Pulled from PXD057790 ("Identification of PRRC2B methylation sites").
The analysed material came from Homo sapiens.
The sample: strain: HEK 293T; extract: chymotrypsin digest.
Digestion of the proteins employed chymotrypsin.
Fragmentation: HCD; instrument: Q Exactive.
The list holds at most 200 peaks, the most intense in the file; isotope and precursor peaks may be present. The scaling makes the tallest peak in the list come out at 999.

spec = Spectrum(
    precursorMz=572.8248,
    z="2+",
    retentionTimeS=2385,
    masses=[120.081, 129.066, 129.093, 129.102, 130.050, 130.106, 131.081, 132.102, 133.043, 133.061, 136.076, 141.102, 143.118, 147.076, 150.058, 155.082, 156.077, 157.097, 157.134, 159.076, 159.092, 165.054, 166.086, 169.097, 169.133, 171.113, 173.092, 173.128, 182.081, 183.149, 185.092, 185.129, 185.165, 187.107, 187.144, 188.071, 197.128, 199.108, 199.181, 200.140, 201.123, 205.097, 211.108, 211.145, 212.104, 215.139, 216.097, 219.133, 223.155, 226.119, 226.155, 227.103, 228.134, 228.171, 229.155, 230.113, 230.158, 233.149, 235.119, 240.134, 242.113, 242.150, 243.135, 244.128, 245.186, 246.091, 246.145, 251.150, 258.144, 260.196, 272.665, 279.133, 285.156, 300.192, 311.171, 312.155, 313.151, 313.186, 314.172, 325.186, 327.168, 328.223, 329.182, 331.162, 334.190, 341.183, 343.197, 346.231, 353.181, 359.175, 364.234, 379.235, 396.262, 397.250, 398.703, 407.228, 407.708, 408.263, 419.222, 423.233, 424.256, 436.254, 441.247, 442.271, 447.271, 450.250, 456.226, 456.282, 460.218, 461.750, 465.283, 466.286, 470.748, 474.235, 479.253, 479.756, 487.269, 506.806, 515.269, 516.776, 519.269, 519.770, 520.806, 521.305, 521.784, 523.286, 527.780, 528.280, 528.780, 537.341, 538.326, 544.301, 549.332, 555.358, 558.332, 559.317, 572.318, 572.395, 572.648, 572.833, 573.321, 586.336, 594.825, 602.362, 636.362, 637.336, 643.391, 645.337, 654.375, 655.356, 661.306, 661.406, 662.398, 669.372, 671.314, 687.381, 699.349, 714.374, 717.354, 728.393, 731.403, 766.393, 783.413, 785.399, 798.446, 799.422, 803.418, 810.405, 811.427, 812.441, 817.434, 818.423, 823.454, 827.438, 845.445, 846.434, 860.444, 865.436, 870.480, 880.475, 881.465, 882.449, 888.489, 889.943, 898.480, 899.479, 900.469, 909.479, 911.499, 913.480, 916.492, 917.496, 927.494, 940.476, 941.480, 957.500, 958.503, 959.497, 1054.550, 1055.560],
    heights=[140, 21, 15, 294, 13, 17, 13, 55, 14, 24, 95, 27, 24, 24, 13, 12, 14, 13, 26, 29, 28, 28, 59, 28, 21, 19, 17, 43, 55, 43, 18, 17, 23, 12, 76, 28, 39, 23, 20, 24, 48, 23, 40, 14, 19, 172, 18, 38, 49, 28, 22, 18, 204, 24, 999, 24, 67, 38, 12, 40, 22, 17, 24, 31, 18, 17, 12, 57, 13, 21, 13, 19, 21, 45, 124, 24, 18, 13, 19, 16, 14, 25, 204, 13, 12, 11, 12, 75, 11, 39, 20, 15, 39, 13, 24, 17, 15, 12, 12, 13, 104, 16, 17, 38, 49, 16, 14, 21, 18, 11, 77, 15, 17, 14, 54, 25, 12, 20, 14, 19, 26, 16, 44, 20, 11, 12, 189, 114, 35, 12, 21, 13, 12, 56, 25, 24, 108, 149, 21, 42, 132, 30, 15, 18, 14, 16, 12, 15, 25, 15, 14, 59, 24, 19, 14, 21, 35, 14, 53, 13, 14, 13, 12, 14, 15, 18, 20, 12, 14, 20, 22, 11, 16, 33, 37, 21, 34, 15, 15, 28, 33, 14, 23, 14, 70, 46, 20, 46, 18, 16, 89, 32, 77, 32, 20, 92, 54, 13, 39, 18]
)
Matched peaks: 132.10 is y1 +L, 229.16 is y2 +P, 300.19 is y3 +A, 559.32 is y6 +TGT, 523.29 is y10^2, 228.17 is b2 +VK, 586.34 is b5 +NMI, 687.38 is b6 +T, 845.45 is b8 +GT, 423.23 is b8^2, 916.49 is b9 +A, 654.38 is y7-H2O, 211.15 is b2-NH3, 325.19 is b3-NH3, 456.23 is b4-NH3, 285.16 is b5-NH3^2, 669.37 is b6-H2O, 827.44 is b8-H2O, 898.48 is b9-H2O, 212.10 is int GTA-H2O, 230.11 is int GTA, 327.17 is int GTAP, 331.16 is int TGTA, 359.18 is int NMI, 487.27 is int KNMI, 230.16 is y2 13C, 899.48 is b9-H2O 13C, 917.50 is b9 13C
Top candidate: VKNMITGTAPL
Estimated probability: 0.99
Other contenders: none close
Mods: none; Molecular formula: C50H89N13O15S; Monoisotopic mass: 1143.6322 Da; Mass error: +2.5 ppm; From protein: Elongation factor Tu, mitochondrial (TUFM, P49411); Protein's organism: Homo sapiens; Precursor neutral mass: 1143.635 Da; Residues the ladder does not order: N3-I5, G7-T8